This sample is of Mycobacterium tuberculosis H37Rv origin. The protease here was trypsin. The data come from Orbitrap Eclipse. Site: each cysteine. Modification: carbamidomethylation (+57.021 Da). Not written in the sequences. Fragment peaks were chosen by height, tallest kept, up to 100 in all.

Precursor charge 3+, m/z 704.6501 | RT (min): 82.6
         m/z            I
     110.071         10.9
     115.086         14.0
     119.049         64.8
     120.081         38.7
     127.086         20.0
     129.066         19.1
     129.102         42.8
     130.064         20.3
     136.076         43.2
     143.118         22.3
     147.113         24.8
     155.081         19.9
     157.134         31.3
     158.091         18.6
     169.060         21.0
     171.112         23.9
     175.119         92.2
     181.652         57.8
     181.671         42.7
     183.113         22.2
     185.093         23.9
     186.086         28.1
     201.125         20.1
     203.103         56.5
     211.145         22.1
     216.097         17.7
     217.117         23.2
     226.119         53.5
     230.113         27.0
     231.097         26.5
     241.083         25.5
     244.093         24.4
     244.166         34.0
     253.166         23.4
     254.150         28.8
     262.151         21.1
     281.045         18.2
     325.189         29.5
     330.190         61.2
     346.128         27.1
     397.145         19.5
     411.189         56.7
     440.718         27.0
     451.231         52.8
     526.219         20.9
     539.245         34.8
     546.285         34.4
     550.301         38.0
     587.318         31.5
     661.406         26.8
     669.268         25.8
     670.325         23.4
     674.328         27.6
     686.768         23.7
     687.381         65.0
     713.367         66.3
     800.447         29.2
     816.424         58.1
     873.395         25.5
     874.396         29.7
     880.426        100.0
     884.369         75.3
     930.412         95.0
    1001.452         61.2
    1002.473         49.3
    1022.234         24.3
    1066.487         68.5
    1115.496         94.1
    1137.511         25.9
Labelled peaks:
mz,ion
175.119,y(1)+ +R
451.231,y(3)+ +FE
226.119,y(3)++
550.301,y(4)+ +V
713.367,y(5)+ +Y
873.395,y(6)+ +C
930.412,y(7)+ +G
1001.452,y(8)+ +A
1115.496,y(9)+ +N
231.097,b(2)+ +TE
346.128,b(3)+ +D
884.369,b(8)+
158.091,y(1)-NH3+
217.117,y(3)-H2O++
203.103,a(2)+
411.189,int. DPPT
539.245,int. PPTDQ
120.081,F immonium
136.076,Y immonium
Putative peptide: TEDPPTDQINAGCYVFER
Confidence in the match: 99%
PTMs: only the fixed ones
Molecular formula: C90H134N24O33S
Calculated mass: 2110.9266 Da
Precursor mass error: +0.9 ppm
Protein's organism: Mycobacterium tuberculosis
Observed mass: 2110.928 Da
Order not shown by the fragments: T1-E2, P4-Q8, F16-E17